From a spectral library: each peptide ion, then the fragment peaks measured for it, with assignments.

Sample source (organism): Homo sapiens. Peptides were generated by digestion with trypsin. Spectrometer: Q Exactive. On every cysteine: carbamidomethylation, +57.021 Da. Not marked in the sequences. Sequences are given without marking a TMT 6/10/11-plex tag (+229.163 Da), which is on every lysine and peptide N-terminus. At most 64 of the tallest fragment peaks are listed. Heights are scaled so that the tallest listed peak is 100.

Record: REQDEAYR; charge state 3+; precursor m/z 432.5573
110.071:34%
112.087:22% [imm R-NH3]
115.086:19%
116.070:23%
120.080:18%
133.043:6%
136.075:63% [imm Y]
155.081:6%
157.108:7% [y1-H2O]
158.092:39% [y1-NH3]
175.118:100% [y1]
175.156:7%
176.159:21%
181.060:6%
181.096:6%
185.129:6%
188.159:12%
193.097:7%
206.092:8%
207.112:9%
221.091:6%
230.170:47% [whole tag]
244.163:13%
247.196:9%
258.160:9% [b2 2+]
269.124:6%
299.191:18%
306.159:11%
317.202:8%
321.155:13% [y2-NH3]
338.181:18% [y2]
343.710:17%
344.248:8%
359.211:7%
369.223:6%
369.244:18%
376.238:6%
376.275:19%
379.702:34% [b4 2+]
383.235:10%
392.240:42%
397.167:7%
405.208:9%
409.218:24% [y3]
430.225:10%
444.223:21% [b5 2+]
466.275:12%
467.279:23%
470.291:14%
476.245:25%
488.255:9%
489.257:11%
498.286:18% [b2-NH3]
515.312:10% [b2]
520.251:10% [y4-H2O]
538.261:23% [y4]
588.325:6%
590.310:14%
626.346:12% [b3-NH3]
653.288:10% [y5]
705.358:11%
706.357:11%
750.333:7%
844.413:6%
Assignment confidence: 0.99

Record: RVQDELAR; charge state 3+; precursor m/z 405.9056
110.071:29%
112.087:19% [imm R-NH3]
114.066:8%
115.086:16%
116.070:24%
136.076:28%
157.108:5% [y1-H2O]
158.092:36% [y1-NH3]
175.119:100% [y1]
176.159:10%
181.060:5%
187.144:6%
188.159:9%
190.053:11%
193.639:8% [b1 2+]
198.076:5%
199.652:35%
229.129:14% [y2-NH3]
230.170:76% [whole tag]
245.076:8%
246.156:25% [y2]
247.196:9%
265.117:5%
293.205:5%
315.259:9%
328.723:18%
341.249:9%
343.254:18%
345.197:11%
359.212:10%
359.240:22% [y3]
364.716:44% [b4 2+]
369.244:36%
376.275:44%
415.239:18%
429.237:28% [b5 2+]
433.296:8%
440.318:18%
451.201:6%
468.312:22% [b2-NH3]
470.272:10% [y4-H2O]
471.781:7%
473.328:11%
485.339:15% [b2]
488.282:23% [y4]
506.317:6%
507.319:17%
523.279:8%
529.789:5%
596.368:8% [b3-NH3]
603.309:15% [y5]
608.367:6%
622.341:8%
635.320:8%
636.369:7%
652.347:25%
653.347:31%
694.371:6%
711.398:11% [b4-NH3]
714.340:10% [y6-NH3]
728.424:7% [b4]
731.367:6% [y6]
830.433:7% [y7]
857.467:6% [b5]
Assignment confidence: 0.99

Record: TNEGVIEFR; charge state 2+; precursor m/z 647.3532
110.071:37%
112.087:16% [imm R-NH3]
115.087:17%
116.070:15%
120.081:58% [imm F]
136.075:10%
158.092:39% [y1-NH3]
175.119:83% [y1]
175.156:7%
176.159:14%
188.159:20%
190.097:24%
199.108:19%
215.139:12% [int(IE-CO)]
227.102:21%
230.170:90% [whole tag]
240.098:7%
243.134:12% [int(IE)]
244.093:11% [int(NE)]
248.180:55%
254.161:22%
284.087:11%
301.114:14% [int(NEG)]
302.096:9%
303.223:14% [a1]
305.160:25% [y2-NH3]
322.187:100% [y2]
331.217:17% [b1]
354.177:7%
376.275:17%
394.256:9%
400.182:9% [int(NEGV)]
400.276:9%
445.260:19% [b2]
446.245:7%
466.240:81%
477.770:9%
546.308:15% [a3]
564.313:7% [y4]
566.257:21%
574.303:22% [b3]
622.330:14%
628.386:29%
631.324:78% [b4]
632.314:15%
650.325:13%
702.397:50% [y6-H2O]
707.358:13%
720.402:27% [y6]
730.392:81% [b5]
732.330:7%
750.336:10%
815.480:8% [a6]
843.475:26% [b6]
848.423:11%
849.443:10% [y7]
876.418:12%
954.532:21%
963.488:12% [y8]
972.518:18% [b7]
1064.534:10%
1118.548:13%
1135.574:32%
1136.572:52%
Assignment confidence: 0.99

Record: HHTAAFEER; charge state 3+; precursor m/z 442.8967
110.071:100% [imm H]
112.087:4% [imm R-NH3]
115.087:5%
116.071:7%
120.081:27% [imm F]
145.097:7% [int(TA-CO)]
148.087:2%
154.061:2%
155.081:2% [int(TA-H2O)]
158.092:11% [y1-NH3]
170.121:4%
172.071:2%
173.092:5% [int(TA)]
175.119:21% [y1]
175.156:5%
176.082:5%
176.160:14%
188.160:5%
191.118:7% [int(AF-CO)]
193.108:7%
195.088:2%
219.113:5% [int(AF)]
221.103:3%
226.118:2% [int(TAA-H2O)]
227.102:3%
229.166:3%
230.170:53% [whole tag]
230.653:2%
231.097:2% [int(EE-CO)]
238.650:9%
241.081:2% [int(EE-H2O)]
244.129:3% [int(TAA)]
249.123:4% [int(FE-CO)]
252.098:2%
252.648:8% [b2 2+]
259.093:2% [int(EE)]
264.145:3%
269.124:6%
277.118:6% [int(FE)]
280.169:12%
281.158:4%
287.135:5% [y2-NH3]
294.166:11% [b3-H2O 2+]
303.172:4% [b3 2+]
304.161:19% [y2]
315.687:19%
329.685:3% [b4-H2O 2+]
339.234:23% [a1]
365.204:3% [b5-H2O 2+]
366.227:3%
367.229:63% [b1]
380.156:3%
398.167:4%
415.193:2% [y3-H2O]
416.177:2% [y3-NH3]
433.204:5% [y3]
476.292:4% [a2]
504.287:7% [b2]
563.247:3% [y4-NH3]
580.272:9% [y4]
651.309:14% [y5]
722.346:13% [y6]
823.393:4% [y7]
833.378:2%
Assignment confidence: 0.99